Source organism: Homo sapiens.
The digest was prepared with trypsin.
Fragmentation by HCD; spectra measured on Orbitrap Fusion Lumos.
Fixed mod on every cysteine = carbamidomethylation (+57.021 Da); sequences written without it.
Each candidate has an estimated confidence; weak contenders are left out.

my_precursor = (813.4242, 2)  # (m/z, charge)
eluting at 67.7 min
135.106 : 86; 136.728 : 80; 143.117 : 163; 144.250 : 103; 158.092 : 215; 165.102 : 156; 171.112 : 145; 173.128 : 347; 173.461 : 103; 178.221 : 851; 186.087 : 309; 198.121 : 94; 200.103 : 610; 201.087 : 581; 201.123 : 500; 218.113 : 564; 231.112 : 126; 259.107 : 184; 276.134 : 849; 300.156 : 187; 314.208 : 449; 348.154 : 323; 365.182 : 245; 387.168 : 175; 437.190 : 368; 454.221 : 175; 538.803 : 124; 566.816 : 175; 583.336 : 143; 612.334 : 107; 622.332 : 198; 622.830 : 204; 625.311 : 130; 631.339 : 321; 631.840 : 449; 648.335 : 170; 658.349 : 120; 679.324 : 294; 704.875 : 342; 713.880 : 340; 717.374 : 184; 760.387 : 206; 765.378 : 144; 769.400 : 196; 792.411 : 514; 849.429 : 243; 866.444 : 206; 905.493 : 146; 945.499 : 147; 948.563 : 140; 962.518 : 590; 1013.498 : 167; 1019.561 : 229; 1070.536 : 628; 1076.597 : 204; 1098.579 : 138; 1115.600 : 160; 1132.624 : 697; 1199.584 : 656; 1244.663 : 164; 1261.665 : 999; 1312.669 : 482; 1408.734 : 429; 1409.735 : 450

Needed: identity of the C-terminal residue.
Alanine, written A.

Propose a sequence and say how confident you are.
NAGGHK(gg)LGLGLEFQA - high

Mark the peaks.
143.117 (int(LG-CO)), 158.092 (a2), 171.112 (int(LG)), 186.087 (b2), 200.103 (y2-H2O), 201.087 (y2-NH3), 218.113 (y2), 276.134 (int(FQ)), 300.156 (int(GLE)), 348.154 (y3-NH3), 365.182 (y3), 437.190 (b5), 566.816 (b11(2+)), 622.332 (b12-H2O(2+)), 622.830 (b12-NH3(2+)), 631.339 (b12(2+)), 631.840 (b12(2+) isotope), 679.324 (b6), 704.875 (b13(2+)), 760.387 (y7-NH3), 792.411 (b7), 849.429 (b8), 945.499 (b9-NH3), 962.518 (b9), 1115.600 (b11-NH3), 1132.624 (b11), 1261.665 (b12), 1408.734 (b13), 1409.735 (b13 isotope)

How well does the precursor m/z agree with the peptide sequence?
Error in ppm: +1.0 (calculated m/z 813.4234).

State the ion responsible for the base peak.
Peak m/z 1261.665 -> b12: the first 12 residues (NAGGHKLGLGLE), charge 1+.